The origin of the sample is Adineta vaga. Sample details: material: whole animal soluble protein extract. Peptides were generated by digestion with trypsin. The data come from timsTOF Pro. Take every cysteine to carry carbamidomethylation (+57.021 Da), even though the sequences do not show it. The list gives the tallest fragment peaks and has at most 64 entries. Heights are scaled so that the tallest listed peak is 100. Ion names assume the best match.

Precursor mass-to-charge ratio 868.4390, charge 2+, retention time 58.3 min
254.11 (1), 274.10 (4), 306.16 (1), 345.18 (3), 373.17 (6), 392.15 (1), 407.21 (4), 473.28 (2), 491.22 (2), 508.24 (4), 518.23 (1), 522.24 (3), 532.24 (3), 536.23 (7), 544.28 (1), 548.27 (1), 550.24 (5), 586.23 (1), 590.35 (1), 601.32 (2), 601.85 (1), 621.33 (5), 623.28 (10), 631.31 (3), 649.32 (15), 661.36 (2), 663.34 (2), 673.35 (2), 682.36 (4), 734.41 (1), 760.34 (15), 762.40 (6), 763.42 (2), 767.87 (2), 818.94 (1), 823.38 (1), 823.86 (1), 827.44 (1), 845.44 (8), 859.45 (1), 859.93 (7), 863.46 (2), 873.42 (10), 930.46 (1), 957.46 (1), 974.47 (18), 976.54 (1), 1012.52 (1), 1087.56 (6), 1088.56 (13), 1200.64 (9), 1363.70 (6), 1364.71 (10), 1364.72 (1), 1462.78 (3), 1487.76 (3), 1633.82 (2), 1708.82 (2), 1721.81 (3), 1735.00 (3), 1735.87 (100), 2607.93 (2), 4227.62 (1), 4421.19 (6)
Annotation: y2 +MR = 306.16, y3 +T = 407.21, y4 +D = 522.24, y5 +T = 623.28, y6 +H = 760.34, y7 +L = 873.42, y8 +T = 974.47, y9 +L = 1087.56, y9++ = 544.28, y10 +L = 1200.64, y11 +Y = 1363.70, y11++ = 682.36, y12 +V = 1462.78, b3 +TGD = 274.10, b4 +V = 373.17, b5 +Y = 536.23, b6 +L = 649.32, b7 +L = 762.40, b8 +T = 863.46, b9 +L = 976.54, y8-NH3 = 957.46, y11-H2O++ = 673.35, b5-H2O = 518.23, b6-H2O = 631.31, b8-H2O = 845.44, a5 = 508.24, a6 = 621.33, a7 = 734.41, precursor-H2O++ = 859.45, precursor-NH3++ = 859.93, precursor = 1735.87, y11 13C = 1364.71
Assignment: TGDVYLLTLHTDTMR - 99%
Modified residues: none
Precursor error: +1.4 ppm
Intensity explained: 79%
Cleavages seen: 11 of 14
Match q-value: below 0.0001
Precursor neutral mass: 1734.863 Da